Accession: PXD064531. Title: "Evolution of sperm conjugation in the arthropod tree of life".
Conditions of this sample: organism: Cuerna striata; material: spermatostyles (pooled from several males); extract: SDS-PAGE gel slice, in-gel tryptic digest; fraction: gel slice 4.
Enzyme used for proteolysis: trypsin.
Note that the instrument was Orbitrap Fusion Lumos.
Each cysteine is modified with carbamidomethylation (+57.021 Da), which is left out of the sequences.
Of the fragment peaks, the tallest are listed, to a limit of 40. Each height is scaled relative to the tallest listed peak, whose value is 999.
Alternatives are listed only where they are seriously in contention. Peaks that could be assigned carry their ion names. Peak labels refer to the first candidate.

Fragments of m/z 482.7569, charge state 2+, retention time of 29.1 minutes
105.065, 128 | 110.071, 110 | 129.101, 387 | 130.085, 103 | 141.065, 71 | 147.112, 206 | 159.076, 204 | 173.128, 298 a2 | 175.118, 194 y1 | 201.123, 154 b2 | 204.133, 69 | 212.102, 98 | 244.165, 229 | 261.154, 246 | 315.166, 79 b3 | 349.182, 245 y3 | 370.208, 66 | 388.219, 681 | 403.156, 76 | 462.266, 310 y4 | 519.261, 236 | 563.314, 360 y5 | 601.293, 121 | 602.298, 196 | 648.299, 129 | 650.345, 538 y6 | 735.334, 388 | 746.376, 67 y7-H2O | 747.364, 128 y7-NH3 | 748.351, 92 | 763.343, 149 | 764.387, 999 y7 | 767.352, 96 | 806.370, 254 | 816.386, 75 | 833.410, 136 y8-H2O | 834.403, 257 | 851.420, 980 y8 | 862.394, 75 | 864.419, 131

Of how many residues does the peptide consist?
It contains 9 residues.

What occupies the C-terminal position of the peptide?
Residue: arginine (R).

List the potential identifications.
LSNSTISSR (confidence 0.99)